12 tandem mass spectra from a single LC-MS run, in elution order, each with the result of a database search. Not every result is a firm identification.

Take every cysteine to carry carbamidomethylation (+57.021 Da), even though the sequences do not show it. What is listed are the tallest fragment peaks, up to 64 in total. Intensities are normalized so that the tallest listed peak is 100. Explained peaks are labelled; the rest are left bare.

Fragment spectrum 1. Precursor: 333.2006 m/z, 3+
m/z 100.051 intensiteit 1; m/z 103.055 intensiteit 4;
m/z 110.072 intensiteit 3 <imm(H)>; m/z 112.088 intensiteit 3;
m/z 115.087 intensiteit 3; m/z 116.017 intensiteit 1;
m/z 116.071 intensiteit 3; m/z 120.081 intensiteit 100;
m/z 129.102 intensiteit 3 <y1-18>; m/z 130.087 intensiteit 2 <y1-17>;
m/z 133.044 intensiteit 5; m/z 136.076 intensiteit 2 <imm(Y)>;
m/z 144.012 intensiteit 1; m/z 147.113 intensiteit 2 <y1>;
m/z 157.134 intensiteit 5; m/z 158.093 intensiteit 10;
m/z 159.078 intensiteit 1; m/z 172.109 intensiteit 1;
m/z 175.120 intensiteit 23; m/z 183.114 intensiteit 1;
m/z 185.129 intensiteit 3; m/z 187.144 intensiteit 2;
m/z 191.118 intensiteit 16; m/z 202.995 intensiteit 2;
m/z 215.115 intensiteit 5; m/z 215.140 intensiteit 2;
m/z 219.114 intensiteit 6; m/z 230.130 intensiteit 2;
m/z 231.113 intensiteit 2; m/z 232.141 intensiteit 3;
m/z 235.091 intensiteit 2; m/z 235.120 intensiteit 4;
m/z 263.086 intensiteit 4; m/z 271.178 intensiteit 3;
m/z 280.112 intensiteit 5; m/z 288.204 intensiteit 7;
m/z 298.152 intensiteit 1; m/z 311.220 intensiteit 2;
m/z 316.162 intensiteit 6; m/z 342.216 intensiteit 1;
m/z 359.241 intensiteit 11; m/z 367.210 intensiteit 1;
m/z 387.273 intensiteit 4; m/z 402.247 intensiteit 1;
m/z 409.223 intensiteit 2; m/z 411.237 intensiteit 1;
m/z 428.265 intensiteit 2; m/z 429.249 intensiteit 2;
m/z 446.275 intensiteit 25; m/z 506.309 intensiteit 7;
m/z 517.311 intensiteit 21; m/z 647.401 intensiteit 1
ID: LLNPHIYK
Certainty: uncertain

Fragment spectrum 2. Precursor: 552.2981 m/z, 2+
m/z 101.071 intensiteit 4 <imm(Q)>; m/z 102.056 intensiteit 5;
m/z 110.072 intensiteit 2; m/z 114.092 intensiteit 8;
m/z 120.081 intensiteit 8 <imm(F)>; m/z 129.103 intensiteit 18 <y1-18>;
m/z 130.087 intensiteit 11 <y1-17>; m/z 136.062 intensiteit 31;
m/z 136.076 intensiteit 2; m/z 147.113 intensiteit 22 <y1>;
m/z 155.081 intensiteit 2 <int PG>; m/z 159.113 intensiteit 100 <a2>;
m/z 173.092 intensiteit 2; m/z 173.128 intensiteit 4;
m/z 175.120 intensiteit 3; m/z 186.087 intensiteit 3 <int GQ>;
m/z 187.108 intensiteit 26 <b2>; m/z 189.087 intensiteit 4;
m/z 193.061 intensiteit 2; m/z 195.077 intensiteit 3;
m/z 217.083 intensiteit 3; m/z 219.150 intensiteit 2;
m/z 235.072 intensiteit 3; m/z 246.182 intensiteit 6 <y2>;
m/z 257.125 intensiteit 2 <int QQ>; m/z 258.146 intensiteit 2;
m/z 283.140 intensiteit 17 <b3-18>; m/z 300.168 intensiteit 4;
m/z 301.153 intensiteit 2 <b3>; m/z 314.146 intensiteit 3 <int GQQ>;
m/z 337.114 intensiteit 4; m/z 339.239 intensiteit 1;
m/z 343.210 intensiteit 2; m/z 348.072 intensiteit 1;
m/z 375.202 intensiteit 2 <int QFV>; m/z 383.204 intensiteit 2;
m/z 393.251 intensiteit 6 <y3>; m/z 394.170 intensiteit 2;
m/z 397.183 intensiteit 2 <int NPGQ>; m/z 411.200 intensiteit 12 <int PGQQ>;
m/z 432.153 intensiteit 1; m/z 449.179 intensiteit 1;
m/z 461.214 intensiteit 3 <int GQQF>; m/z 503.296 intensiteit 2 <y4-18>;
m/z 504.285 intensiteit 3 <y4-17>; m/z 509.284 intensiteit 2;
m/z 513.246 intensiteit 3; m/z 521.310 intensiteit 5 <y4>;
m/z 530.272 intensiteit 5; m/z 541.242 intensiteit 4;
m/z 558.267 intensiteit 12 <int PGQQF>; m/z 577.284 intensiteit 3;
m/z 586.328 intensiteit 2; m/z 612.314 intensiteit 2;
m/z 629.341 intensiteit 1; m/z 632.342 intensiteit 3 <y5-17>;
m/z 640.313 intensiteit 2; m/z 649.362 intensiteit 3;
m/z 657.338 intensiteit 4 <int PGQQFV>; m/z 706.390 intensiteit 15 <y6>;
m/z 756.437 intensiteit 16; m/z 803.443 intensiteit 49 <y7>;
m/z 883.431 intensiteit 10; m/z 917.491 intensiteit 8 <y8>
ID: SVNPGQQFVK
Certainty: secure
Intensity explained: 70%

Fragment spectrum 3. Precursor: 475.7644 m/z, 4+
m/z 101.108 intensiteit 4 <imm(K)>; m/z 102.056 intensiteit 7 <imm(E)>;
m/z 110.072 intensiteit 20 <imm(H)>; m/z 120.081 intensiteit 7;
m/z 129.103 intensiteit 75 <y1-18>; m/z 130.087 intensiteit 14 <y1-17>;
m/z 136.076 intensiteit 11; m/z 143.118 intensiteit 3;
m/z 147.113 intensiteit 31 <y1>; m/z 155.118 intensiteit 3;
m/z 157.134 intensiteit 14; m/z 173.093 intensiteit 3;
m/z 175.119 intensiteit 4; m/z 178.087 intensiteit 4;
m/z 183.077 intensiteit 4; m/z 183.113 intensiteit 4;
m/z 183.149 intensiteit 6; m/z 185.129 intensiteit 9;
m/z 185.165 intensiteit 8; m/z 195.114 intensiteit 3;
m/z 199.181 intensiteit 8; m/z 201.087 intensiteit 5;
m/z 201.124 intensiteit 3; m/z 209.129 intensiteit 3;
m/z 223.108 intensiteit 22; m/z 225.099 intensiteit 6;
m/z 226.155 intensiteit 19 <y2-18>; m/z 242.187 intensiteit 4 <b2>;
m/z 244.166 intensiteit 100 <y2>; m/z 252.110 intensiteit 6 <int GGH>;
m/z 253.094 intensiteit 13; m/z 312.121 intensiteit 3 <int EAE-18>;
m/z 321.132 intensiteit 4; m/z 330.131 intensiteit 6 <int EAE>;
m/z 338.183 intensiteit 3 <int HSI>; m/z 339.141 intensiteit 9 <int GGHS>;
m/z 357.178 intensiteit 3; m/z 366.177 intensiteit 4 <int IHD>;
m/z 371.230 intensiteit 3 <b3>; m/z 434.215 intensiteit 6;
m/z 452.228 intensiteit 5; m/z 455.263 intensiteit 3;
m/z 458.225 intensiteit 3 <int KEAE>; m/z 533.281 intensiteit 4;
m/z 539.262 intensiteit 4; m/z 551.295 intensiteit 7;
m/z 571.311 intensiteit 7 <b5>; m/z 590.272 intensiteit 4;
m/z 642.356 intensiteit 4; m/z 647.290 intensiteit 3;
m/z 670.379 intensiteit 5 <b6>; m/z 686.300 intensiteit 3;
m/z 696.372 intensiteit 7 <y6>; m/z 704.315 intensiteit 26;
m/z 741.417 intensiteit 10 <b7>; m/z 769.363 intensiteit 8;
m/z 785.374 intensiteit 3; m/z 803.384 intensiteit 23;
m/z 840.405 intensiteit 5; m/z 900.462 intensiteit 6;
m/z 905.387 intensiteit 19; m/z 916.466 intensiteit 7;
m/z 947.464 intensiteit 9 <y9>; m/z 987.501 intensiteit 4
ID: LKEAEVALVGGHSIHDPK
Certainty: secure
Intensity explained: 55%

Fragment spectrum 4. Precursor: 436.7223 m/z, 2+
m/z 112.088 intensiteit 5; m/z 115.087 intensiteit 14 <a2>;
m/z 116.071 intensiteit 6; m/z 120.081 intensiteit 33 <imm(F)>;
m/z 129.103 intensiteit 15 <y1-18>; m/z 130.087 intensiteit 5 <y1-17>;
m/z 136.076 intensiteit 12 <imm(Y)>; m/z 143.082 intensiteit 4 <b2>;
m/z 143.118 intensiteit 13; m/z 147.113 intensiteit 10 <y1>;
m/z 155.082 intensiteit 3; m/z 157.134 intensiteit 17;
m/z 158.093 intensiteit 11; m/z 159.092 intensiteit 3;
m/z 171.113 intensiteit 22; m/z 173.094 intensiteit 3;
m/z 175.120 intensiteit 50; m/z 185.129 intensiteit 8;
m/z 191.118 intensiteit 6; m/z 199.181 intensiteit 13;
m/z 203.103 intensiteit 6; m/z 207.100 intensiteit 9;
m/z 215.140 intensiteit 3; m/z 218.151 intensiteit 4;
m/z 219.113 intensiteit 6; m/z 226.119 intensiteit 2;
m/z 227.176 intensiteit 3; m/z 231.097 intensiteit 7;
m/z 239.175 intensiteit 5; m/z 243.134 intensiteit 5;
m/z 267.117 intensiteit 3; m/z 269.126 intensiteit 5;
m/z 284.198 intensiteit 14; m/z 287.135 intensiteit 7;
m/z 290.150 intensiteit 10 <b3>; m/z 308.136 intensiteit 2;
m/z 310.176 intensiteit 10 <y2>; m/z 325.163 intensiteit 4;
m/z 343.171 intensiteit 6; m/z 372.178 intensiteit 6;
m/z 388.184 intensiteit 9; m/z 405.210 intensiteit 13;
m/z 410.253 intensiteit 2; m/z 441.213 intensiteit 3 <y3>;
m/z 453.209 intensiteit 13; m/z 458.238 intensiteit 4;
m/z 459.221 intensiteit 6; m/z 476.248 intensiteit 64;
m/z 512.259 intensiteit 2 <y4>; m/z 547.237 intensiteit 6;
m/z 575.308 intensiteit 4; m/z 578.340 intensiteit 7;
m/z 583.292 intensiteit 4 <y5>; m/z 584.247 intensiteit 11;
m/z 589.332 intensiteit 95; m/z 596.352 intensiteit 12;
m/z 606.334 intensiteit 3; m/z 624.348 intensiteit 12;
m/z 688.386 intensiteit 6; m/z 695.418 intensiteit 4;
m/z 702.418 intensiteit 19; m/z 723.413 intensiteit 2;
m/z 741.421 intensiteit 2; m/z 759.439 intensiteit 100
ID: AAFAAMYK
Certainty: probable
Intensity explained: 16%

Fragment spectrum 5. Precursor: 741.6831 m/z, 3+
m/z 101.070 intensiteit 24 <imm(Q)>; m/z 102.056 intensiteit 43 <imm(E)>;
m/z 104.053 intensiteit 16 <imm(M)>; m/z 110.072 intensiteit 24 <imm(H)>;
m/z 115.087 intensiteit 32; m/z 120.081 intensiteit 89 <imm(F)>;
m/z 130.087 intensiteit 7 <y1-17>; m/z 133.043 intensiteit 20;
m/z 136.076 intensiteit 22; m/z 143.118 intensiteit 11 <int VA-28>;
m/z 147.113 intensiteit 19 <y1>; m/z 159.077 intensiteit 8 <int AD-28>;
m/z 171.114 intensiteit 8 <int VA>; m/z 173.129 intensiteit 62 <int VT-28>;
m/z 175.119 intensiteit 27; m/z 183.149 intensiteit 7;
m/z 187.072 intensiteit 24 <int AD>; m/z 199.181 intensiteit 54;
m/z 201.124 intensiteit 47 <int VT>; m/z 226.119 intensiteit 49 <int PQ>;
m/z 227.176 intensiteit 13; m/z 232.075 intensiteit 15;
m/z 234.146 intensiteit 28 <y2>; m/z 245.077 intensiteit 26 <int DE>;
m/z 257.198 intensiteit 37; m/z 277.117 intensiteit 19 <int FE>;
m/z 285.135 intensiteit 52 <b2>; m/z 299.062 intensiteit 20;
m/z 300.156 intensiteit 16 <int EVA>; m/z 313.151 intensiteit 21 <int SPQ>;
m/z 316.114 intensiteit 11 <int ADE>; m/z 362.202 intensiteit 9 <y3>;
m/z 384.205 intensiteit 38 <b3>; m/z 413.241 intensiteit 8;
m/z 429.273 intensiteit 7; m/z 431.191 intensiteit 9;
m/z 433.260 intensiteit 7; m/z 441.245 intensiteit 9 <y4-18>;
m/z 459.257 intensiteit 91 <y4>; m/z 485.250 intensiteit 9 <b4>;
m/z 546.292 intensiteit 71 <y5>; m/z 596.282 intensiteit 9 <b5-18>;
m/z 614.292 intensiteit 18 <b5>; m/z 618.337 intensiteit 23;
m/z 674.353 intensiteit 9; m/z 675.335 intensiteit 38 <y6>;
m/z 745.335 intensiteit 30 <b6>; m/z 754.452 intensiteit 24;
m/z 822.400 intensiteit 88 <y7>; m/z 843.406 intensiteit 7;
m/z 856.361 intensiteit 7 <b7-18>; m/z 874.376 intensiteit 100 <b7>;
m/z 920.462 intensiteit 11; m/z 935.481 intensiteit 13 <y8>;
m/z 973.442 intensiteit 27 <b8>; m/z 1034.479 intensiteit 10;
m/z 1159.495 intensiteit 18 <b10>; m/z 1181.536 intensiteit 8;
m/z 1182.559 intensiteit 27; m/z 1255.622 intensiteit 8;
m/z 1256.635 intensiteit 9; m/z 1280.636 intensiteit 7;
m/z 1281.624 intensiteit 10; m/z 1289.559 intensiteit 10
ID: FHVTEMEVADEIFESPQSK
Certainty: secure
Intensity explained: 73%

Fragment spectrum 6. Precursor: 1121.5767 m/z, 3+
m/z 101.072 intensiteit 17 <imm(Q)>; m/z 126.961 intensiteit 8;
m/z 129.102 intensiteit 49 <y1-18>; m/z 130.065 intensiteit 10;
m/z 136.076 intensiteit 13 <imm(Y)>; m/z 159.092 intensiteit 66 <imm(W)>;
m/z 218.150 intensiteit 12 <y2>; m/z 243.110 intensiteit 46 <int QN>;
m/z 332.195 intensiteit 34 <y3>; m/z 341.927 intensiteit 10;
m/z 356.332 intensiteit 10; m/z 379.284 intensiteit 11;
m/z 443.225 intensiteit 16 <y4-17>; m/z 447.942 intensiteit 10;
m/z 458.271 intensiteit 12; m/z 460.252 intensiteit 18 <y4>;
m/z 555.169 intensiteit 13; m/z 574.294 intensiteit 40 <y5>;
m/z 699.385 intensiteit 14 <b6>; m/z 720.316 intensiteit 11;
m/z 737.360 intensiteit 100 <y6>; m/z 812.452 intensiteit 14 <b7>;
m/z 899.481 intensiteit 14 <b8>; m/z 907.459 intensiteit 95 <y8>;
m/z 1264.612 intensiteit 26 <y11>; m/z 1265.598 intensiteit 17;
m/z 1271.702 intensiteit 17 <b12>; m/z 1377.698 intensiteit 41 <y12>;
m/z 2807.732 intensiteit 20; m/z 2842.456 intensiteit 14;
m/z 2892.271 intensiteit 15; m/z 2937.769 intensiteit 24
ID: IKNTQNLSSTLAWNQQSAIDELGIYNQNAK
Certainty: probable
Intensity explained: 77%

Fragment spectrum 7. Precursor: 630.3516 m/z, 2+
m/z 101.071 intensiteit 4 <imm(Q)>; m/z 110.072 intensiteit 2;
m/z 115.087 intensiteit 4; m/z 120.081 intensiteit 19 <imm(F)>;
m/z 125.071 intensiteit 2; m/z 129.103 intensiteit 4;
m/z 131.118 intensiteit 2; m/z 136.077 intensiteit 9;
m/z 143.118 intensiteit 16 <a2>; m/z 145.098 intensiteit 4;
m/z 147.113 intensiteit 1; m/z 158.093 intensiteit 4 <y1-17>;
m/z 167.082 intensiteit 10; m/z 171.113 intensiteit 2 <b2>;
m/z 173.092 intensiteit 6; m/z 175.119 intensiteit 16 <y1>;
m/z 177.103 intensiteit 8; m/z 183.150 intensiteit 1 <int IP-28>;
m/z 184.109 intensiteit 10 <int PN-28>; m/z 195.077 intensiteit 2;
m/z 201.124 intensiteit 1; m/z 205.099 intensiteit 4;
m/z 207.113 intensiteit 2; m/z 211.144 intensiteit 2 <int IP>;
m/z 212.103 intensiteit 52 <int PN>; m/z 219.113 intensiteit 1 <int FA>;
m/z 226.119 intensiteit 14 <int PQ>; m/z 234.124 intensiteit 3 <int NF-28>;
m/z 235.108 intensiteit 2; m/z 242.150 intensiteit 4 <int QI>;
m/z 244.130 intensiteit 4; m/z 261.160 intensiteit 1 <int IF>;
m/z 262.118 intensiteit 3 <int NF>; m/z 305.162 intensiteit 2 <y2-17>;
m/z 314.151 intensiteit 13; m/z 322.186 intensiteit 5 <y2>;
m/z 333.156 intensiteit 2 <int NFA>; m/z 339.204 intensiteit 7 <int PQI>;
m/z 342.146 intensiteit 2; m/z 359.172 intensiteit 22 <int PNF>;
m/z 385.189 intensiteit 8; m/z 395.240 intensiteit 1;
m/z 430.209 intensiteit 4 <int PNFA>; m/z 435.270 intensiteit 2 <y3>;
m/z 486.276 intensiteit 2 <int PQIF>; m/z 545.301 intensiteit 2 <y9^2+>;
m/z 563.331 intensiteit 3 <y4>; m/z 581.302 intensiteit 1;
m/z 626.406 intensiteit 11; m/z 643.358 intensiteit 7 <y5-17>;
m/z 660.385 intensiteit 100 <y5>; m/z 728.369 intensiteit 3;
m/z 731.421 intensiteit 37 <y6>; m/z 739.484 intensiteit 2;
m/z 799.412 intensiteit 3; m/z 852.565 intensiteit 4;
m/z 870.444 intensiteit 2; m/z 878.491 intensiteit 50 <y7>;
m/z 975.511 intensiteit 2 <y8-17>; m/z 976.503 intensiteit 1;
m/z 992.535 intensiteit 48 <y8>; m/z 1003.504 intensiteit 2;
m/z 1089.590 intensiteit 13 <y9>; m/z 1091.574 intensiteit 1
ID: GIPNFAPQIFR
Certainty: secure
Intensity explained: 79%

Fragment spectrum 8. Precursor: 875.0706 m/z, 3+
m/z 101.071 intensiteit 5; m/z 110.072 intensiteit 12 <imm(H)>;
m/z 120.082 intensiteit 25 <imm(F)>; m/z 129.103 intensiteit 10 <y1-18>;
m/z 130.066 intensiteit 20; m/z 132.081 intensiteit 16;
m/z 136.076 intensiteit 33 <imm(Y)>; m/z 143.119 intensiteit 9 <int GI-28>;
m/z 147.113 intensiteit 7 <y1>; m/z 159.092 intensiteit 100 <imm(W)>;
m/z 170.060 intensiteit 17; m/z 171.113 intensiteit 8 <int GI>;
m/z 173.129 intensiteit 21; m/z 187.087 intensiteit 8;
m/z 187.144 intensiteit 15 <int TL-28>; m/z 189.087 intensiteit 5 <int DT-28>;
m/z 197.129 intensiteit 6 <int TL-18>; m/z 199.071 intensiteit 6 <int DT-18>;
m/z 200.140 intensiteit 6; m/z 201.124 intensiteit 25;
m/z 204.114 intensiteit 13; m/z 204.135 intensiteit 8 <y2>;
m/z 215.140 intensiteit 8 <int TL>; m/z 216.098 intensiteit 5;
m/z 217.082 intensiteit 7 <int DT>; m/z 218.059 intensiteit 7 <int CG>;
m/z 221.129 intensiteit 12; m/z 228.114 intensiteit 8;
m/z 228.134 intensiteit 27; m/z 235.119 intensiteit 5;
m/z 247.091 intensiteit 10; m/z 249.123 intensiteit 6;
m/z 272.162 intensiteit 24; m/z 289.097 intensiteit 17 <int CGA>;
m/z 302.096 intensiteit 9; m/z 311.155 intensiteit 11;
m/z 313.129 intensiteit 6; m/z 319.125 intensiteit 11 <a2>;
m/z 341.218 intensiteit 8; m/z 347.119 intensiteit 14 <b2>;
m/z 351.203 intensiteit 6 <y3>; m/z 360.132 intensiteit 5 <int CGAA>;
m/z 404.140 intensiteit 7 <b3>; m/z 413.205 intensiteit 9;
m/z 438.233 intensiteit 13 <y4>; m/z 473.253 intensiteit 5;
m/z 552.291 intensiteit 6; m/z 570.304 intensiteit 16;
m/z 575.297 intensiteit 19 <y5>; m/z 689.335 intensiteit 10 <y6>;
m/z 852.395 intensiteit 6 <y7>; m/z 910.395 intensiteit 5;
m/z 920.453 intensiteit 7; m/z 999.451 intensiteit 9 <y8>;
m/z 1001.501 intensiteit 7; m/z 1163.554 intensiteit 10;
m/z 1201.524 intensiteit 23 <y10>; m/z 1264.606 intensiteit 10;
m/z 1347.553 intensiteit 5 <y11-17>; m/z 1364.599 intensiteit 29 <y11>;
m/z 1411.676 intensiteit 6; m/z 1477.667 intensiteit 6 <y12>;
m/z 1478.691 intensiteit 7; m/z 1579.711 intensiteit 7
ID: WCGAAGIDTLTIYSDFYNHSFGK
Certainty: secure
Intensity explained: 56%

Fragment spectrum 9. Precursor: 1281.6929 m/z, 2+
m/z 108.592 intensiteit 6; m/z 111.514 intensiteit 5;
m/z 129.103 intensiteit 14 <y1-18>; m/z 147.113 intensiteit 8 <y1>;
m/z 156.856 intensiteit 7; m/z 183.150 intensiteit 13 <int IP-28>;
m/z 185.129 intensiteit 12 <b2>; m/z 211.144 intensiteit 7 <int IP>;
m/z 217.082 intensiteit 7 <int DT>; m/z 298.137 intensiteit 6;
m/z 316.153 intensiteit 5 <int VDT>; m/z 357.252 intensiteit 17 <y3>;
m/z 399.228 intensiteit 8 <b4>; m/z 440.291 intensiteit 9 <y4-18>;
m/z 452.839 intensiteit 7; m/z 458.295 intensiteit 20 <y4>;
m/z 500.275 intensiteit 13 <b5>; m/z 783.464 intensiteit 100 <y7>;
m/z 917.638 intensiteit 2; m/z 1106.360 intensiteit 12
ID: ALVDTLKADGYDFTVGIPIDTPIK
Certainty: probable
Intensity explained: 84%

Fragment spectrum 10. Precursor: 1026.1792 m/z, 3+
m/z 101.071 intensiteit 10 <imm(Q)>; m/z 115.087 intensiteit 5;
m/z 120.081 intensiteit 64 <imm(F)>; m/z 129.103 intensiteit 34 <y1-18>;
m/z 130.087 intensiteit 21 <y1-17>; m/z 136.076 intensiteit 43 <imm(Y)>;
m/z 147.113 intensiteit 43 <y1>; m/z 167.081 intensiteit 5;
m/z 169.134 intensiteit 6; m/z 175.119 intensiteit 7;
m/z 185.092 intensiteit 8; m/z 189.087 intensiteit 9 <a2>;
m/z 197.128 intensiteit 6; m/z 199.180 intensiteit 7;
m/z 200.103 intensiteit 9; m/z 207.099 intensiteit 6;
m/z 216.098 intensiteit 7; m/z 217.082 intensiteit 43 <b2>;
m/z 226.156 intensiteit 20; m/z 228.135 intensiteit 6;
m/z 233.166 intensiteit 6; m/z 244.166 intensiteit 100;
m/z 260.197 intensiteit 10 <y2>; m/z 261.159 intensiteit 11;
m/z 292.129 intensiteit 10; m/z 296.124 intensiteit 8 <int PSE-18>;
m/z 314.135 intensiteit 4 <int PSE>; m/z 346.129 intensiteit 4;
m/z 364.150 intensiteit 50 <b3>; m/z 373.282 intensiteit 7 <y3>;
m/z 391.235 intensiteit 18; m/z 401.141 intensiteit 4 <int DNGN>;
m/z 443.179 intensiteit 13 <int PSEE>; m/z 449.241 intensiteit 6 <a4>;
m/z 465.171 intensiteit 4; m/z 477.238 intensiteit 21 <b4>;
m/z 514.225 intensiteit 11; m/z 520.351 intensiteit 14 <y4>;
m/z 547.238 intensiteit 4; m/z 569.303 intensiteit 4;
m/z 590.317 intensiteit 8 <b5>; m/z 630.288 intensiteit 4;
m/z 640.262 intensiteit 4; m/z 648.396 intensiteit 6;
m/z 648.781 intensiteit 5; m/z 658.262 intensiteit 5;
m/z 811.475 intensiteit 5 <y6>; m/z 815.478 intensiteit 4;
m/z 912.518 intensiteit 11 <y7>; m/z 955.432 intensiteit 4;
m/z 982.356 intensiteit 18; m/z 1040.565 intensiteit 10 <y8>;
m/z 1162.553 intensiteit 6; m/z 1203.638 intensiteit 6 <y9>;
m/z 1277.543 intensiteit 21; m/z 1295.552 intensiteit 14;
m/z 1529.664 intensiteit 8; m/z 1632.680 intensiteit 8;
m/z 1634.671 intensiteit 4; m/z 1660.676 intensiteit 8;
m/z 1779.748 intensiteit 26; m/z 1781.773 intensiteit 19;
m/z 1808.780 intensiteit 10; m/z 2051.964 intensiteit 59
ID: SEFLILDNGNIPSEESQYQTYQFLLK
Certainty: secure
Intensity explained: 47%

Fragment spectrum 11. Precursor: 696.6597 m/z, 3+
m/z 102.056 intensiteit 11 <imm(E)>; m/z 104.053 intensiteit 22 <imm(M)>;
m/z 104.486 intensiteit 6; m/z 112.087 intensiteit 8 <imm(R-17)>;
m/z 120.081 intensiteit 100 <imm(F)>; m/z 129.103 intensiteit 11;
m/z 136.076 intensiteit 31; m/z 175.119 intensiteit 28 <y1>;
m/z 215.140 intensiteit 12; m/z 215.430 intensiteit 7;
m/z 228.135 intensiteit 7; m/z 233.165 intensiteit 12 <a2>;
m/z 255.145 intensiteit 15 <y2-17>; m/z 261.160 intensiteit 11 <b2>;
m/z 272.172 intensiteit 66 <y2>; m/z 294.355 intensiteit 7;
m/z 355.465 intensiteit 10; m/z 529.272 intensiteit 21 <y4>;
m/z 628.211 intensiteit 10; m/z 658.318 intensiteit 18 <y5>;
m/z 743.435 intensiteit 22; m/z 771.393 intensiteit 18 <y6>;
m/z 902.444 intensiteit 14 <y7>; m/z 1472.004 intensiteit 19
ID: LFAGDFFGEMAMLEQEPR
Certainty: probable
Intensity explained: 71%

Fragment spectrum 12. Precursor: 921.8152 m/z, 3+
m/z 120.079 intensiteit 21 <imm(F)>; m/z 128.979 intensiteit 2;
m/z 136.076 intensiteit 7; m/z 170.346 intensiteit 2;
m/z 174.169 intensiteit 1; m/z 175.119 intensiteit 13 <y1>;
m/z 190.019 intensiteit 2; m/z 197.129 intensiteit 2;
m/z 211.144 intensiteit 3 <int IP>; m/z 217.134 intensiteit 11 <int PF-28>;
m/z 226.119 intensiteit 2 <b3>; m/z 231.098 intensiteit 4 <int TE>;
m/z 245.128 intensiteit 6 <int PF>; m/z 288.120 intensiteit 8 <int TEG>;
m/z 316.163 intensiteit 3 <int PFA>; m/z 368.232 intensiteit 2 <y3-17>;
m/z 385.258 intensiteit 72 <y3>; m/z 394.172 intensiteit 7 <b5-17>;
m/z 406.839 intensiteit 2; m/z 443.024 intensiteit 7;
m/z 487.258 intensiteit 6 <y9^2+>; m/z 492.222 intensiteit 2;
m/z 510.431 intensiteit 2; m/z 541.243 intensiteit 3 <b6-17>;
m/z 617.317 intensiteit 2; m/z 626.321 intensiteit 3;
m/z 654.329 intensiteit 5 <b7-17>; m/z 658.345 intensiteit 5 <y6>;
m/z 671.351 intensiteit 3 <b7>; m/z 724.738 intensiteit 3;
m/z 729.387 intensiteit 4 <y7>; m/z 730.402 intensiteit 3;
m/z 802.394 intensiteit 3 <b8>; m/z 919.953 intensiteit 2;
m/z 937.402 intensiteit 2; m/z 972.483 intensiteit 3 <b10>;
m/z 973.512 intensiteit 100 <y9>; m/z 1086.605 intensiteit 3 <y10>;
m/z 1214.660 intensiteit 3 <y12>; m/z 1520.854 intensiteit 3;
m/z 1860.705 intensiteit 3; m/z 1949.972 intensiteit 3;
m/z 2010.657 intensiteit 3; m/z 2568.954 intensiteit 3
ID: AGPANFIMGLSFITEGAIPFAASDPLR
Certainty: probable
Intensity explained: 83%

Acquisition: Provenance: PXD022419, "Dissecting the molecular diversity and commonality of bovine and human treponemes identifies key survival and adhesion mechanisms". Experimental condition: material: cell pellet. Enzyme used for proteolysis: trypsin. The experiment used Q Exactive as its mass spectrometer.